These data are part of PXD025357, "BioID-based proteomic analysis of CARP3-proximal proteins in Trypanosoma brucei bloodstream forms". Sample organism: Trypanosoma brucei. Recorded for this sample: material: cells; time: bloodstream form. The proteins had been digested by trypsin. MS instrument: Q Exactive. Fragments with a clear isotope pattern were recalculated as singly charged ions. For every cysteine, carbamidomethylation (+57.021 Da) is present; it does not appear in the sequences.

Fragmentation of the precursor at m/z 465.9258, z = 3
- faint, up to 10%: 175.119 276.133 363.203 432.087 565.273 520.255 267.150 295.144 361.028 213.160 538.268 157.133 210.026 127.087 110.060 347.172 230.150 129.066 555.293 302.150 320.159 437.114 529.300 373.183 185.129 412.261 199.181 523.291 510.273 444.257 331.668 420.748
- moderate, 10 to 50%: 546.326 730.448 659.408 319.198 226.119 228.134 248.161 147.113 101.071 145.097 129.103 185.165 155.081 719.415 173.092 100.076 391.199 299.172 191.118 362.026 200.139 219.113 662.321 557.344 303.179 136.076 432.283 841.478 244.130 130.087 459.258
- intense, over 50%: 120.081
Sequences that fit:
- ATAFFQALNIATK - secure
Theoretical neutral mass: 1394.7558 Da
Precursor mass error: -0.2 ppm
Share of listed intensity explained: 74%
Protein match: 60S acidic ribosomal protein P0 (Tb11.46.0001, Q386V3)
Protein's organism: Trypanosoma brucei
Residues whose order the peaks leave open: A1-T2
Labelled peaks: 120.081 [immonium F], 546.326 [y5], 730.448 [y7], 659.408 [y6], 319.198 [y3], 226.119 [b3-H2O], 228.134 [internal LN], 248.161 [y2], 147.113 [y1], 101.071 [immonium Q], 145.097 [a2], 129.103 [y1-H2O], 155.081 [b2-H2O], 173.092 [b2], 391.199 [b4], 299.172 [internal ALN], 191.118 [internal AF-CO], 200.139 [internal LN-CO], 219.113 [internal AF], 432.283 [y4], 841.478 [y8-NH3], 244.130 [b3], 130.087 [y1-NH3], 276.133 [internal FQ], 363.203 [a4], 520.255 [b5-H2O], 267.150 [internal FF-CO], 295.144 [internal FF], 538.268 [b5], 157.133 [internal AL-CO], 347.172 [internal FQA], 230.150 [y2-H2O], 302.150 [internal TAF-H2O], 320.159 [internal TAF], 529.300 [y5-NH3], 373.183 [b4-H2O], 185.129 [internal AL], 510.273 [a5], 420.748 [y8-H2O++]